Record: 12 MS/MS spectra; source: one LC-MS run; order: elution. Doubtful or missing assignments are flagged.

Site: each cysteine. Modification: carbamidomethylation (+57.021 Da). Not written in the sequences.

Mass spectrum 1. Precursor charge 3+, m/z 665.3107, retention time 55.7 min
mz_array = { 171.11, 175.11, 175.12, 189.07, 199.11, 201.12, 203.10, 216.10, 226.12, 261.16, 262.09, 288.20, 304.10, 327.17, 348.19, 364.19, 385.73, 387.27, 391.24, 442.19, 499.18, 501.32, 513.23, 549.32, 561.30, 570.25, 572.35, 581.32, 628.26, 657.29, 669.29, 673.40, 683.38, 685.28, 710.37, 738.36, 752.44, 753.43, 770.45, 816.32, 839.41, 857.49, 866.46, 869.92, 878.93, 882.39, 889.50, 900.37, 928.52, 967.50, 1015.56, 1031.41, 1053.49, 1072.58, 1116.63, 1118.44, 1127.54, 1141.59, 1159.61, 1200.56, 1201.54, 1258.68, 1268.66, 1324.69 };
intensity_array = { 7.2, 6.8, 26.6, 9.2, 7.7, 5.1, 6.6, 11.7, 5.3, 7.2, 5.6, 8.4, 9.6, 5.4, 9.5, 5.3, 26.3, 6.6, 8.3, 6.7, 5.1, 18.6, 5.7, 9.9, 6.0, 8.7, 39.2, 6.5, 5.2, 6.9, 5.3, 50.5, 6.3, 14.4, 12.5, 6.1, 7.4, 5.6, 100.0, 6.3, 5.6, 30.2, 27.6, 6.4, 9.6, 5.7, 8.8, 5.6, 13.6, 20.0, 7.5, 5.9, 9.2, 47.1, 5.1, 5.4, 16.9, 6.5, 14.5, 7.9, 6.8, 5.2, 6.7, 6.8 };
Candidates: not identified
Some peaks fit a peptide that may have been co-isolated: TTCTGVEMFRK/2 at m/z 665.32, with 203.10 is b2, 581.32 is y4, 710.37 is y5, 866.46 is y7, 967.50 is y8, 1127.54 is y9

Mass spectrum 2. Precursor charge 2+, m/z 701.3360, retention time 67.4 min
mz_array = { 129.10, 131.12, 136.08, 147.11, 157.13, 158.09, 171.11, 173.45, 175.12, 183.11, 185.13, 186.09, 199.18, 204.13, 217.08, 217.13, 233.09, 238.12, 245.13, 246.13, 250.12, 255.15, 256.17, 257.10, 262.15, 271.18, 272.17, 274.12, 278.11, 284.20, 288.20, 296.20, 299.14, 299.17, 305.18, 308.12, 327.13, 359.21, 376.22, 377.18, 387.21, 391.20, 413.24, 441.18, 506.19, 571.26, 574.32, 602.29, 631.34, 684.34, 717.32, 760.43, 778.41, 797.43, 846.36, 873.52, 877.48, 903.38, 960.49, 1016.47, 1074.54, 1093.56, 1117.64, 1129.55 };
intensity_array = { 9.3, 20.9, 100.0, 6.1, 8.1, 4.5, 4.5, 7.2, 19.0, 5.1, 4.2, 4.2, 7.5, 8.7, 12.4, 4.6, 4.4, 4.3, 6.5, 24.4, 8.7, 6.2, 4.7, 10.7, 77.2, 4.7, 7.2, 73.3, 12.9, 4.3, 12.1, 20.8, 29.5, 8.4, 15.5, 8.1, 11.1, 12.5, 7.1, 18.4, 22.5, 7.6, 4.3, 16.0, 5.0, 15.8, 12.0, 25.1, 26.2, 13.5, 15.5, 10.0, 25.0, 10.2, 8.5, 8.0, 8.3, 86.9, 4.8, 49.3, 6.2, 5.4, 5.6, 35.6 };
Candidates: not identified
Some peaks fit a peptide that may have been co-isolated: SGYSEVFGPTATGK/2 at m/z 700.84, with 147.11 is y1, 204.13 is y2, 305.18 is y3, 308.12 is b3, 376.22 is y4, 574.32 is y6, 631.34 is y7, 778.41 is y8, 877.48 is y9, 1093.56 is y11

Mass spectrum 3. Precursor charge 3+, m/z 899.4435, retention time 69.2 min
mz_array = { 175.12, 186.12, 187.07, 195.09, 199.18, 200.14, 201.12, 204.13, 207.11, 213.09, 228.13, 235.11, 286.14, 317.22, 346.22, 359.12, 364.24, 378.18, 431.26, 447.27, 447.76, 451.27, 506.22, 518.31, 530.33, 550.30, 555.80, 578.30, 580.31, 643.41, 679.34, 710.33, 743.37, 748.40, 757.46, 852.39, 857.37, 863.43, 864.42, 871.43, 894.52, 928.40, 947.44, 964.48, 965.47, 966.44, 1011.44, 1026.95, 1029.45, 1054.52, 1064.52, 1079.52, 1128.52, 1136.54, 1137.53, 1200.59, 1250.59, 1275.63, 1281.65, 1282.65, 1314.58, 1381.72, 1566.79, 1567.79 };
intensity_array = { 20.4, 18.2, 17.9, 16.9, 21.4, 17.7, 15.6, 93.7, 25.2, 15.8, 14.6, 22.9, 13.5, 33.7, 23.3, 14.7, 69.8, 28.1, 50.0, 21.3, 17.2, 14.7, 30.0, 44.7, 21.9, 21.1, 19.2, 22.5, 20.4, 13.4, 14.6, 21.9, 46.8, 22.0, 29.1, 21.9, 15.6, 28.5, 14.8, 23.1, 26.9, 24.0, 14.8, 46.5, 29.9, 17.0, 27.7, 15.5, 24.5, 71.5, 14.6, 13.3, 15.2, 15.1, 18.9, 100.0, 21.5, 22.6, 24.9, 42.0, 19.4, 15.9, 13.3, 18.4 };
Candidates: no reliable match
Some peaks fit a peptide that may have been co-isolated: LIHGECM[Oxidation]ATVGEVGNSEHNLVNIGK/3 at m/z 898.78, with 204.13 is y2, 317.22 is y3, 364.24 is b3, 431.26 is y4, 530.33 is y5, 550.30 is b5, 643.41 is y6, 710.33 is b6, 757.46 is y7, 857.37 is b7, 894.52 is y8, 928.40 is b8, 1029.45 is b9, 1128.52 is b10, 1281.65 is y12, 1314.58 is b12, 1566.79 is y15

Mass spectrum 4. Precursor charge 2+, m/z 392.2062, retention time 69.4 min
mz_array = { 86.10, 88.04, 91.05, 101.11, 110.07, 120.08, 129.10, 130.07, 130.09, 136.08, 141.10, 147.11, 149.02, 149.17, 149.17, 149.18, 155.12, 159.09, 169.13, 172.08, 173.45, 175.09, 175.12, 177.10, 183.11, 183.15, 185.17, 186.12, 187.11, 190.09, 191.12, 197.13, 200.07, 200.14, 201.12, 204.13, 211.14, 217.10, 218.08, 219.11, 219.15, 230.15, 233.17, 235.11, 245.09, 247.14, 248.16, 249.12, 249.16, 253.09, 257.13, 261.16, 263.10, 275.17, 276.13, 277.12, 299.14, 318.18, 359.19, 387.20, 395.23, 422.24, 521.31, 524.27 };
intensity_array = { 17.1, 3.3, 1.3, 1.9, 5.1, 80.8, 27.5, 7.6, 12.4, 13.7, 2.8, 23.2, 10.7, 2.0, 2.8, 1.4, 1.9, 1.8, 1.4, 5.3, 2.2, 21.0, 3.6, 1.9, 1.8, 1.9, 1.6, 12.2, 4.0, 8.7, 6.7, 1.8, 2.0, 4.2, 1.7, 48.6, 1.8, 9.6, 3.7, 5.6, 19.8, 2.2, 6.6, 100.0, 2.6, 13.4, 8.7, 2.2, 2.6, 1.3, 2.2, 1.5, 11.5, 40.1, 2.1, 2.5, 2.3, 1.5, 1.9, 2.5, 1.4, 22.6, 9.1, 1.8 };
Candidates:
1. DFVFAGK - fairly high
Organism: Fusobacterium nucleatum | Order taken from the database: D1-F2
Peaks accounted for: 88.04 is a1, 101.11 is imm K, 120.08 is imm F, 129.10 is y1-H2O, 130.09 is y1-NH3, 147.11 is y1, 186.12 is y2-H2O, 187.11 is y2-NH3, 191.12 is int FA-CO, 204.13 is y2, 219.11 is int FA, 219.15 is int FV-CO, 235.11 is a2, 245.09 is b2-H2O, 247.14 is int FV, 261.16 is y5++, 263.10 is b2, 275.17 is y3, 276.13 is int FAG, 318.18 is int VFA, 422.24 is y4, 521.31 is y5

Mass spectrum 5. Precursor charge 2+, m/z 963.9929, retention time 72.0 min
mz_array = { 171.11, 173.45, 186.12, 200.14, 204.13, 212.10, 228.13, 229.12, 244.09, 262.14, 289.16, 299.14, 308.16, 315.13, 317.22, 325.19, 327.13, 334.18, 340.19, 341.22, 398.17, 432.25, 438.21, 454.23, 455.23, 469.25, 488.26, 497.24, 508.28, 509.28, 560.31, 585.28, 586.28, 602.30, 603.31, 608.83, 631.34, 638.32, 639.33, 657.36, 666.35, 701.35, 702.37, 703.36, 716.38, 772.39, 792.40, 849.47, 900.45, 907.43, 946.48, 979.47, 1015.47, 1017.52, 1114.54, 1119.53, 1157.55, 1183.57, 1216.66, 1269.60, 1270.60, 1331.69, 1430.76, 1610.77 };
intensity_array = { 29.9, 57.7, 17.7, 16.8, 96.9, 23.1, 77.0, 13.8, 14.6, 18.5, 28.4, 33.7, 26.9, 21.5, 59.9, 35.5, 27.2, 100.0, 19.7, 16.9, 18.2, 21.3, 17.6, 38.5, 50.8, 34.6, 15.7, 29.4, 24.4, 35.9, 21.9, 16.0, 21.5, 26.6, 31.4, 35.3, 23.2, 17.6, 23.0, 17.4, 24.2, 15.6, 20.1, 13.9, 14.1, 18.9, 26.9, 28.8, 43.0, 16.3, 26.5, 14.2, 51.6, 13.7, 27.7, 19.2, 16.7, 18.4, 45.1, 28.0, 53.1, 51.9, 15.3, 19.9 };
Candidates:
1. LGYFPCLNFLLNNVDK - low
2. VAYYVNGQNSSLAGANIGK with an M+1 precursor - very low
Another sequence also explains some of the peaks.
Peaks accounted for for the first candidate: 171.11 is b2, 262.14 is y2, 334.18 is b3, 666.35 is y11-H2O++, 702.37 is y6, 1331.69 is y11-H2O

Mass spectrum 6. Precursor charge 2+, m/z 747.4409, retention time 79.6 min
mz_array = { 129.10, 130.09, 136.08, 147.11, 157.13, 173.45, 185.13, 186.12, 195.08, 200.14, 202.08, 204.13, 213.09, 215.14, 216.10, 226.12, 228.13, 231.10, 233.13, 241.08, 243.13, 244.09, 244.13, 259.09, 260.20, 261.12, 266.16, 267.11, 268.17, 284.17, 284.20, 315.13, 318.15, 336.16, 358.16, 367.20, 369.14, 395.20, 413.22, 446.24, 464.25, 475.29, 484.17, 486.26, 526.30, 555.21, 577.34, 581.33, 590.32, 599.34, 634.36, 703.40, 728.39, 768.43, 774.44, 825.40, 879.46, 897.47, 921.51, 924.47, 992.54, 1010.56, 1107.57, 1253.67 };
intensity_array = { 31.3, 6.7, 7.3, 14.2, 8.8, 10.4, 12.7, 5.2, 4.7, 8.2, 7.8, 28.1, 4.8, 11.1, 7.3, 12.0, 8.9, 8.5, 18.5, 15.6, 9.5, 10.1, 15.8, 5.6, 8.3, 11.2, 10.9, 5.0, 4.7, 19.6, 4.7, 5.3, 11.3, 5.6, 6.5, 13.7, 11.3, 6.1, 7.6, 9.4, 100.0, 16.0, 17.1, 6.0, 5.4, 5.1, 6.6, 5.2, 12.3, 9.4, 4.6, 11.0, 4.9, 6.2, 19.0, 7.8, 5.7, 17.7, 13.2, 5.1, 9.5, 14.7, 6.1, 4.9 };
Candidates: no reliable match

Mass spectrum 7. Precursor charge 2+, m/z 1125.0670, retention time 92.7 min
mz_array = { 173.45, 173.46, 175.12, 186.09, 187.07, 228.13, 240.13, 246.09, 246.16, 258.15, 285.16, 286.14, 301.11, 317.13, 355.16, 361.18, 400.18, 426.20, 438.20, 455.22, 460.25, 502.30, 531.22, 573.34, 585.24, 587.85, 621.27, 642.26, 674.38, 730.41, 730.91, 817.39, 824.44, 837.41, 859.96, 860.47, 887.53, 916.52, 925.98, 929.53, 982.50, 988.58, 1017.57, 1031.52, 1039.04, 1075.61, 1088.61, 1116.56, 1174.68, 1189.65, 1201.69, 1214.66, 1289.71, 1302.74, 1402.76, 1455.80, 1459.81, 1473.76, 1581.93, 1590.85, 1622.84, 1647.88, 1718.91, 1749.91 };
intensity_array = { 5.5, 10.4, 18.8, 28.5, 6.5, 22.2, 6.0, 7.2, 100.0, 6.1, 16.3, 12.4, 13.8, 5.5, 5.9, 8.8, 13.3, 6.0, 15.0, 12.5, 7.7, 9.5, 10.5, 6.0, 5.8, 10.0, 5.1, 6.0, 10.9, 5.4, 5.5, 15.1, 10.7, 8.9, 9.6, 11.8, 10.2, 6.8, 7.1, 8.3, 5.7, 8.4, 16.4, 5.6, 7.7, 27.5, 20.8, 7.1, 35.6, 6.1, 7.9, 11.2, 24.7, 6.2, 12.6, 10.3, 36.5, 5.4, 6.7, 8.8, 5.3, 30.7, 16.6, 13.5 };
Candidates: unidentified

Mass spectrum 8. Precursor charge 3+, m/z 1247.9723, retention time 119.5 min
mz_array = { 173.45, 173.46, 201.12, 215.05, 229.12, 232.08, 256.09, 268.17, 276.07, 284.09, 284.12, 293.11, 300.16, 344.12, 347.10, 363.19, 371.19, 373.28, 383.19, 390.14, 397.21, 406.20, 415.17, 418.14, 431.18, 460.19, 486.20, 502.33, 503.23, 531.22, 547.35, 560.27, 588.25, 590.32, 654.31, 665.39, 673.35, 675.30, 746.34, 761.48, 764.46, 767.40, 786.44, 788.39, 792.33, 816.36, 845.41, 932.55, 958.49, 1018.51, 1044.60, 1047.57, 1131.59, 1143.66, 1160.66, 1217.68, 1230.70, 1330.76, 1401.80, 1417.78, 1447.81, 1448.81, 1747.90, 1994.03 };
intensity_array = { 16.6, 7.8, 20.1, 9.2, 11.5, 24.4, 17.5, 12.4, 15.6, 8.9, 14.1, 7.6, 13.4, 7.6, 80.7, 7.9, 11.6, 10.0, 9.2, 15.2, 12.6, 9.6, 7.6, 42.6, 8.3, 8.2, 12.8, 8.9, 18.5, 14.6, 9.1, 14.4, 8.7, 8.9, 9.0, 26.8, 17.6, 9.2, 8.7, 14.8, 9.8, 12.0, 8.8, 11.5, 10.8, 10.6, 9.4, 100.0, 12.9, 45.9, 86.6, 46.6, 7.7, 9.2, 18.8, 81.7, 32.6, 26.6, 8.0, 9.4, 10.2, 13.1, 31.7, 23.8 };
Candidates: no confident match

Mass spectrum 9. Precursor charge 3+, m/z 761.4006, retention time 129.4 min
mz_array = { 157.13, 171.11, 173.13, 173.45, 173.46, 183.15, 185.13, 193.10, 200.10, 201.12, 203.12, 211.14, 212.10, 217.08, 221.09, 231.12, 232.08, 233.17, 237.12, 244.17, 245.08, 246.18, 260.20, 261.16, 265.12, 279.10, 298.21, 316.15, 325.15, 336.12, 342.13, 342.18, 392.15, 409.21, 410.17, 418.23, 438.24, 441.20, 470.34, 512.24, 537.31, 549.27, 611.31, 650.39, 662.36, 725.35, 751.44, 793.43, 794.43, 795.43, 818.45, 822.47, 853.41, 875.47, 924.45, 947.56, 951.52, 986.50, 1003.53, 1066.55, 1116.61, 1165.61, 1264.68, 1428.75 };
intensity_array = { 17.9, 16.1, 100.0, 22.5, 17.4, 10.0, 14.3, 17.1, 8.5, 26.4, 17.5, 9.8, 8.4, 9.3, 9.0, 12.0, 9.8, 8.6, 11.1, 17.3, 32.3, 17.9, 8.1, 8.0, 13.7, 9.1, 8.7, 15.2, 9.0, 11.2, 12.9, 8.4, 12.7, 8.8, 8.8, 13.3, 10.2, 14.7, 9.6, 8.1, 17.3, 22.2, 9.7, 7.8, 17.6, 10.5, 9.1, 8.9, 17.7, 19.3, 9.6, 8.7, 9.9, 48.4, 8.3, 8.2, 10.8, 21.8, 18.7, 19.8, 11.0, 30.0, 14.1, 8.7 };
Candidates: no confident match
Some peaks fit a peptide that may have been co-isolated: SLDEFYTYVVDEATIKFDK/3 at m/z 761.71, with 201.12 is b2, 316.15 is b3, 409.21 is y3, 537.31 is y4, 650.39 is y5, 822.47 is y7, 951.52 is y8, 1066.55 is y9, 1165.61 is y10, 1264.68 is y11

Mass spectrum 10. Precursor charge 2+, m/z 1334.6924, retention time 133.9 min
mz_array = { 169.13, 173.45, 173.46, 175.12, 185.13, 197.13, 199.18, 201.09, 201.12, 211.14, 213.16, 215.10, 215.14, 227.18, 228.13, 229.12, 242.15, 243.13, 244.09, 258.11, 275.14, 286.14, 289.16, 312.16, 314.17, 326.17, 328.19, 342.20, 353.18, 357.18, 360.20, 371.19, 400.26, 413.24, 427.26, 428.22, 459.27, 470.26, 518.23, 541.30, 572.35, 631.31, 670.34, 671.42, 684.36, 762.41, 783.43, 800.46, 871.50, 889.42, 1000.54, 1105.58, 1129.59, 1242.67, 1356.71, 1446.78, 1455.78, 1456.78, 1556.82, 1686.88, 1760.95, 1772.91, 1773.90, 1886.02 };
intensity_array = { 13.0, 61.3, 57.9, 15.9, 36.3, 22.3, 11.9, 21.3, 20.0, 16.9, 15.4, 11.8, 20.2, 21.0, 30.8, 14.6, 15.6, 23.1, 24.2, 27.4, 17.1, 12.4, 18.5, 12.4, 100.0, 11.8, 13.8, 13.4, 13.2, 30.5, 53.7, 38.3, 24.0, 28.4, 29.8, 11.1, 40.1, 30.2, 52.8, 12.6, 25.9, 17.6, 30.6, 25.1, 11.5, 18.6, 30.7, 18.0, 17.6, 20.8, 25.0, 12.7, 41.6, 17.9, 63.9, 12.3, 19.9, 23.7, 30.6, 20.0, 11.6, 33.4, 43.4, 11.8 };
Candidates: not identified
Some peaks fit a peptide that may have been co-isolated: IAEIVQEISETVNLEEAEVIVAGGR/2 at m/z 1334.71, with 175.12 is y1, 185.13 is b2, 289.16 is y3, 314.17 is b3, 360.20 is y4, 427.26 is b4, 459.27 is y5, 572.35 is y6, 671.42 is y7, 783.43 is b7, 800.46 is y8, 871.50 is y9, 1000.54 is y10, 1129.59 is y11, 1242.67 is y12, 1356.71 is y13, 1455.78 is y14, 1556.82 is y15, 1772.91 is y17

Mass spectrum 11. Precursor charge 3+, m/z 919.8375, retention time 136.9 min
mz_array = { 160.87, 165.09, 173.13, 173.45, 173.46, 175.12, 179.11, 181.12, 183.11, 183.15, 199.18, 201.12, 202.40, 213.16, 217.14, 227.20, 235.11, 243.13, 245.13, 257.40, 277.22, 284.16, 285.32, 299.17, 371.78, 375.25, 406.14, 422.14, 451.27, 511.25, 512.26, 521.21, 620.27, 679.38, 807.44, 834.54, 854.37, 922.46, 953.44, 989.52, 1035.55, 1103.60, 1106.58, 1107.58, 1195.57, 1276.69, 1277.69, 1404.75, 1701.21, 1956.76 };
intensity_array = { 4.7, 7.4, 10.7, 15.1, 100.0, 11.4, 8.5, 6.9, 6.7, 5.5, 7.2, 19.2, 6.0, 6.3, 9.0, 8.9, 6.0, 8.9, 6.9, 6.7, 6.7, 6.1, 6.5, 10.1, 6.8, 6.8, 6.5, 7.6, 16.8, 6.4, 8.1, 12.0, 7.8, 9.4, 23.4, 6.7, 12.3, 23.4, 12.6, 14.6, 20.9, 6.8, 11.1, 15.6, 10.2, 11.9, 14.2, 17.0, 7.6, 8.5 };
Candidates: unassigned

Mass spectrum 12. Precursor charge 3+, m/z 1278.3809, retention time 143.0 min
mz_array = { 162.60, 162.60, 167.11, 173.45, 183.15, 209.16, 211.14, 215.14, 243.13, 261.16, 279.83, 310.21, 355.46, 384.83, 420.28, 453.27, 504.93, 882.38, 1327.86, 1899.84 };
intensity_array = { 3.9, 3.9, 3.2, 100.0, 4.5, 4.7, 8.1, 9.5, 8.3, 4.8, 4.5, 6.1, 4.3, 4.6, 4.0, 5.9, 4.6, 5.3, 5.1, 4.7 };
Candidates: no confident match

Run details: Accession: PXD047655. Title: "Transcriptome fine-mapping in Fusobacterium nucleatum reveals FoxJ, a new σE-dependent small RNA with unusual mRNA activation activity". The biological source of the sample is Fusobacterium nucleatum subsp. nucleatum ATCC 23726. Sample conditions: strain: ATCC 23726; material: cells; genome: NZ_CP028109.1. The enzyme used for digestion was trypsin. The fragmentation method was HCD, and the measurements were made on Orbitrap Fusion.